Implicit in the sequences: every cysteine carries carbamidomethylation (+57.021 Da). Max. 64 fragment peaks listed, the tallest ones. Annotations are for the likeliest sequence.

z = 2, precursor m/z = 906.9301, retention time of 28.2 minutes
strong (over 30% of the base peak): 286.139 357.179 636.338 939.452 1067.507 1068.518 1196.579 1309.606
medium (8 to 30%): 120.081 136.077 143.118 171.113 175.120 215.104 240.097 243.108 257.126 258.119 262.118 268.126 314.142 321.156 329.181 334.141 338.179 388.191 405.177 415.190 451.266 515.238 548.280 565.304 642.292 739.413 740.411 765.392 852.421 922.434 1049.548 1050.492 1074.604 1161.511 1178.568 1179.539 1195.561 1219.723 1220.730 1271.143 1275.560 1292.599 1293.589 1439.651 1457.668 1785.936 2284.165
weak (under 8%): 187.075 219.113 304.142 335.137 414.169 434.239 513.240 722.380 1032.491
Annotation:
120.081 → F immonium
136.077 → Y immonium
143.118 → a2
171.113 → b2
175.120 → y1
215.104 → VD internal
219.113 → AF internal
243.108 → NQ internal
257.126 → QQ internal
262.118 → FN internal
268.126 → b3-H2O
286.139 → b3
321.156 → y2-NH3
329.181 → a4
334.141 → DAF internal
338.179 → y2
357.179 → b4
434.239 → y3-NH3
451.266 → y3
548.280 → y4-NH3
565.304 → y4
636.338 → y5
765.392 → y6
852.421 → y7
922.434 → y8-NH3
939.452 → y8
1050.492 → y9-NH3
1067.507 → y9
1195.561 → y10
1292.599 → y11-NH3
1309.606 → y11
1439.651 → y12-NH3
1457.668 → b14-H2O
Proposed peptide: AVDAFNQQSSEANLYR, 0.99
Molecular formula: C77H117N23O28
Calculated mass: 1811.8438 Da
Explained intensity: 66%
Cleavages seen: 14 of 15
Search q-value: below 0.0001
Precursor neutral mass: 1811.846 Da

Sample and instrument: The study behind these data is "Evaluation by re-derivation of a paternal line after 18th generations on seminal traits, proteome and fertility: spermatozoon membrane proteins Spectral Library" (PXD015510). The sample was prepared from Oryctolagus cuniculus cuniculus. The sample: strain: paternal line R; material: spermatozoa. The protease used was trypsin. Run on TripleTOF 5600.